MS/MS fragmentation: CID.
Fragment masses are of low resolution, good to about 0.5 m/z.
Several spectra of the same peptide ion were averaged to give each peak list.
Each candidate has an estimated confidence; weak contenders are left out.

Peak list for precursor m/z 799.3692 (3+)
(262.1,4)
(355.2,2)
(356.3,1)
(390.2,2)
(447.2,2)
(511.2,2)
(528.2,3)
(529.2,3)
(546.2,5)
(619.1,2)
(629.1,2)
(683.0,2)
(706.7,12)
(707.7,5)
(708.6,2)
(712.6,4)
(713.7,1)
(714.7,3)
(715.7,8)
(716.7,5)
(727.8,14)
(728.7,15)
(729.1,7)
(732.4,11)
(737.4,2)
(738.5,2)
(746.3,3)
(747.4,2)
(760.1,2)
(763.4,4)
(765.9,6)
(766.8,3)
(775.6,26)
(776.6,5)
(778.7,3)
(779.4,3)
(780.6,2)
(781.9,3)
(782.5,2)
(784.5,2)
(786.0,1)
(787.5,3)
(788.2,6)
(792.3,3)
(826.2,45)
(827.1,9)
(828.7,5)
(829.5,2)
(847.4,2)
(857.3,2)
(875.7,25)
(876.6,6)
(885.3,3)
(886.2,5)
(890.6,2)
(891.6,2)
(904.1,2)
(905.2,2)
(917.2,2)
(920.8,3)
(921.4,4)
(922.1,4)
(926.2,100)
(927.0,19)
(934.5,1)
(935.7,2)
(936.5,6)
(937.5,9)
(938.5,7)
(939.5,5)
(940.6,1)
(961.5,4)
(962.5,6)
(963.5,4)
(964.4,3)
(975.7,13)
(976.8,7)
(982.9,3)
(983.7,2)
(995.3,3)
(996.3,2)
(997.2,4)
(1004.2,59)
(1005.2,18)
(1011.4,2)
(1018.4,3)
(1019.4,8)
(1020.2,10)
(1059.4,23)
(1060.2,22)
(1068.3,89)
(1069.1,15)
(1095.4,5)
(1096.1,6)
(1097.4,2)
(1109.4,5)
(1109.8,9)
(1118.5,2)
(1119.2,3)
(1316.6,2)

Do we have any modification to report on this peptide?
Yes, list carbamidomethylation on C2 and carbamidomethylation on C12.

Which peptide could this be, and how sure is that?
TC(cam)QGVTVTGQQC(cam)EGTSEEIRR
Certainty: 99%

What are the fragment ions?
262.1 is b2, 528.2 is b5-H2O, 546.2 is b5, 683.0 is y11^2, 706.7 is y19-H2O^3 or y19-NH3^3, 746.3 is b7, 775.6 is y13^2, 826.2 is y14^2, 875.7 is y15^2, 926.2 is y16^2, 975.7 is y17^2, 1004.2 is y18^2, 1068.3 is y19^2

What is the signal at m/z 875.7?
m/z 875.7 is due to y15^2, that is, the last 15 residues (VTGQQCEGTSEEIRR), charge 2+.

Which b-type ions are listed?
b2, b5 and b7.

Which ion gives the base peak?
Peak m/z 926.2 -> y16^2: the last 16 residues (TVTGQQCEGTSEEIRR), charge 2+.

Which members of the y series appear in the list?
y11, y13, y14, y15, y16, y17, y18 and y19.